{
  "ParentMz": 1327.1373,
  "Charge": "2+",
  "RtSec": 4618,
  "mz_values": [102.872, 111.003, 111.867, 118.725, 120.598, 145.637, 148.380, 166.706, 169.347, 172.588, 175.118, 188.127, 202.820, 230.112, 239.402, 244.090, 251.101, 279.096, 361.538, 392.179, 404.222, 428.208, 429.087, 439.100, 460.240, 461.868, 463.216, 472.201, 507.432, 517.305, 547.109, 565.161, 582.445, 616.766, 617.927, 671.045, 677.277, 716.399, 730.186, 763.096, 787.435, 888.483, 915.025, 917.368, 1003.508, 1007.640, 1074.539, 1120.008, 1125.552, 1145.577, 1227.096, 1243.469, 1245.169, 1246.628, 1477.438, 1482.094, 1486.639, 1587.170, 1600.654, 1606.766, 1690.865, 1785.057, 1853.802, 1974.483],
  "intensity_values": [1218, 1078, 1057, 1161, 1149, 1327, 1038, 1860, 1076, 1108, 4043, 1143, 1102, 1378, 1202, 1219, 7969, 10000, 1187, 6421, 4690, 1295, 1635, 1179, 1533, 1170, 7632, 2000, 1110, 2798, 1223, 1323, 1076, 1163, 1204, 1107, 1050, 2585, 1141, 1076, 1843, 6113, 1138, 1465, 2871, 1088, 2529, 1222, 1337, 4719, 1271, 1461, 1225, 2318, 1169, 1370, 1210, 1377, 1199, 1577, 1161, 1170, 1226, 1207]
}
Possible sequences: {"DYIALNEDLSSWTAADTAAQITQR": 0.99}
Modified residues: none; Formula: C114H177N31O42; Error: -2.5 ppm; Bond coverage: 14 of 23; Neutral mass: 2652.260 Da; Residues the ladder does not order: D1-Y2, L5-L9, S10-W12, A19-Q20, T22-Q23
Fragment assignments:
175.118	y1+
230.112	int(TQ)
244.090	int(NE)
251.101	a2+
279.096	b2+
392.179	b3+
404.222	y3+
428.208	int(ALNE)
463.216	b4+
472.201	int(LNED)
517.305	y4+
716.399	y6+
787.435	y7+
888.483	y8+
1003.508	y9+
1074.539	y10+
1145.577	y11+
1246.628	y12+
1606.766	y15+

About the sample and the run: Sample origin: Homo sapiens. Conditions of this sample: clinical group: histologically normal; time: adult; material: platelets; extract: basic reversed-phase peptide fractionation; method: basic reversed-phase fractionation, LTQ Orbitrap Velos; fraction: 11. Precursors were fragmented using HCD.